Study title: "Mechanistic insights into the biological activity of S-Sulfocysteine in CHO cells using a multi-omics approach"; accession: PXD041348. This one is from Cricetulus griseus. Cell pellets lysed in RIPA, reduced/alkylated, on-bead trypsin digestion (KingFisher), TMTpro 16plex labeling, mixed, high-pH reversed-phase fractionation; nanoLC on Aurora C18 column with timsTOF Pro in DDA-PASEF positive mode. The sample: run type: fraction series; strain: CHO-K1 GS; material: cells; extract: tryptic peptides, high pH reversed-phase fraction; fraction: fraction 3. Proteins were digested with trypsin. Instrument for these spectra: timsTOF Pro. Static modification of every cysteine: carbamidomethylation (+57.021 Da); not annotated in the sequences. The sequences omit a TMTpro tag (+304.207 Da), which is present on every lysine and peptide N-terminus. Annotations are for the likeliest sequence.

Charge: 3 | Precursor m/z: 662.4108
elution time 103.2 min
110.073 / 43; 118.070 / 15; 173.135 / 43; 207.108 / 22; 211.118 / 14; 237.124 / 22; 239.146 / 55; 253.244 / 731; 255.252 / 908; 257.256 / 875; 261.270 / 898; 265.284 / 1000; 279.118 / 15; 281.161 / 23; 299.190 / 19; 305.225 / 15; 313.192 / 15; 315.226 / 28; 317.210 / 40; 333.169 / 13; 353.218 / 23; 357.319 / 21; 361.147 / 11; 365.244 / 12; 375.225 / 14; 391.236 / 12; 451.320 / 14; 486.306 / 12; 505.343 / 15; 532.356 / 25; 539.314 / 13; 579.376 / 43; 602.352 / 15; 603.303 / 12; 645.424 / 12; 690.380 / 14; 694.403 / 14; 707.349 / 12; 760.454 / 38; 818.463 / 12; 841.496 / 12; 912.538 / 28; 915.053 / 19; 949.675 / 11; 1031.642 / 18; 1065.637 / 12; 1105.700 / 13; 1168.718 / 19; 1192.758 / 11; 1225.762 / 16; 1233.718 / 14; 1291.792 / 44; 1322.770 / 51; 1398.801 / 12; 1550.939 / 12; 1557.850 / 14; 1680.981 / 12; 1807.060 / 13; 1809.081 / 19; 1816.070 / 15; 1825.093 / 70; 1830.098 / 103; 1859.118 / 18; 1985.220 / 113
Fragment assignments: 451.320 -> y1, 579.376 -> y2, 645.424 -> b3, 694.403 -> y3, 760.454 -> b4, 1192.758 -> b5, 1225.762 -> y5, 1322.770 -> y6-18, 1985.220 -> p
Proposed sequence: NILDKVDQK (0.90)
Elemental formula: C70[13C]21H156N16[15N]6O25
Theoretical neutral mass: 1984.2139 Da
Backbone bonds with an ion: 6 of 8
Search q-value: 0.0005